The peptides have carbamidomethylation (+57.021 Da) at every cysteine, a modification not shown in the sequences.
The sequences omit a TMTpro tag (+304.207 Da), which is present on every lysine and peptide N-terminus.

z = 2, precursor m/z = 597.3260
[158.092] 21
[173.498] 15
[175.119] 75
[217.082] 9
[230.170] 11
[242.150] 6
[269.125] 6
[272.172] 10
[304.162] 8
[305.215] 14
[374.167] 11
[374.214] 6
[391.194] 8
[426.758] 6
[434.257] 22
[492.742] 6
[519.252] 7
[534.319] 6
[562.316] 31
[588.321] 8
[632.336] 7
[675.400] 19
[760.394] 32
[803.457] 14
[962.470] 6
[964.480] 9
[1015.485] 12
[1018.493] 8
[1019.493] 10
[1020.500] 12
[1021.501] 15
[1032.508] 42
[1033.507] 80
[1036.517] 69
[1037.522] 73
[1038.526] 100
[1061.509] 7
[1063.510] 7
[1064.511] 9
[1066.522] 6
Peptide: EQLQSER
Est. probability: 0.99
Runners-up: nothing close
Modified residues: only the fixed ones
Chemical formula: C43[13C]7H85N13[15N]2O18
Monoisotopic mass: 1192.6373 Da
Mass error: +0.2 ppm
Matched intensity: 34%
Source protein: CWF19 like cell cycle control factor 2 (Cwf19l2, A0ABK0M071)
Residues: 478-484
Order taken from the database: none
Fragment ions: [(158.09, "y1-NH3"), (175.12, "y1"), (304.16, "y2"), (305.22, "cleaved tag"), (374.17, "y3-NH3"), (391.19, "y3"), (434.26, "b1"), (519.25, "y4"), (534.32, "a2"), (562.32, "b2"), (588.32, "precursor-H2O++"), (632.34, "y5"), (675.40, "b3"), (760.39, "y6"), (803.46, "b4")]

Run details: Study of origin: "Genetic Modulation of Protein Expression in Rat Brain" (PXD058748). The sample was prepared from Rattus norvegicus. Brain proteomes of two parental rat strains and 29 HXB/BXH recombinant inbred strains were profiled by TMT-based proteomics to map genetic regulation of protein expression. Runs are fractions of pooled TMT-labelled samples, so individual strains are mixed within each run. Sample details: material: whole brain. Enzyme: trypsin. Spectra were acquired by HCD fragmentation; the instrument was Orbitrap Fusion.